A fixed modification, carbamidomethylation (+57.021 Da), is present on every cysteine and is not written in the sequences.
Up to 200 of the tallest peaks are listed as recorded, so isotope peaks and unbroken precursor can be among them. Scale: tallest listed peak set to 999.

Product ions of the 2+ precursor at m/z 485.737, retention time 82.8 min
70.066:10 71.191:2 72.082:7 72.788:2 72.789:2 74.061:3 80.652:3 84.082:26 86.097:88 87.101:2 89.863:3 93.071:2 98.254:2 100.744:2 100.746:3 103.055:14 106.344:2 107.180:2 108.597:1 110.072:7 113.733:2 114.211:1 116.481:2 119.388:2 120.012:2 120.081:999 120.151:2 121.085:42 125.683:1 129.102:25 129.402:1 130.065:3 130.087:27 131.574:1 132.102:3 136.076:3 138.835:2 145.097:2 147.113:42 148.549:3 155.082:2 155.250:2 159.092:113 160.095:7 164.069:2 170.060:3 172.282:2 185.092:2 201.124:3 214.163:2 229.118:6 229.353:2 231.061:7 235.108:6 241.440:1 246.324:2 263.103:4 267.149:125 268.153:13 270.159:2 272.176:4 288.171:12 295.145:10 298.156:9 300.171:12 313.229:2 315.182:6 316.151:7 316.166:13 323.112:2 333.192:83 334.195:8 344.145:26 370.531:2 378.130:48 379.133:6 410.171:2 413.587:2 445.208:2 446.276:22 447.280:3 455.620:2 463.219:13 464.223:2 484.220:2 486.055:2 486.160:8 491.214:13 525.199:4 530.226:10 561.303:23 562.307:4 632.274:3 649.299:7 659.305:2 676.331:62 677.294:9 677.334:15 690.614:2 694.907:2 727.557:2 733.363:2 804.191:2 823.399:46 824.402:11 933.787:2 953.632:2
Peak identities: y1 +K (147.11), y2 +W (333.19), y3 +L (446.28), y4 +D (561.30), y5 +D (676.33), y6 +F (823.40), b2 +FF (295.15), b3 +D (410.17), b4 +D (525.20), y1-H2O (129.10), y1-NH3 (130.09), y2-H2O (315.18), y2-NH3 (316.17), y5-NH3 (659.31), a2 (267.15), int DL-CO (201.12), int DL (229.12), int DD (231.06), int FD-CO (235.11), int FD (263.10), int LW-CO (272.18), int LW (300.17), int DDL (344.15), int FDD (378.13), int FDDL (491.21), int DDLW (530.23), K-NH3 immonium (84.08), L/I immonium (86.10), F immonium (120.08), W immonium (159.09), L/I immonium isotope (87.10), F immonium isotope (121.09), W immonium isotope (160.10), a2 isotope (268.15), y2 isotope (334.20), int FDD isotope (379.13), y3 isotope (447.28), y4 isotope (562.31), y5 isotope (677.33), y6 isotope (824.40)
Top hit: FFDDLWK
Assignment confidence: firm, 99%
Could also be: none in contention
Modified residues: none
Formula: C49H63N9O12
Theoretical neutral mass: 969.4596 Da
Cleavages seen: 6 of 6
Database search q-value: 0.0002
Neutral mass: 969.459 Da
Stretches of unproven order: none

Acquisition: Digestion was done with trypsin. MS used: Q Exactive.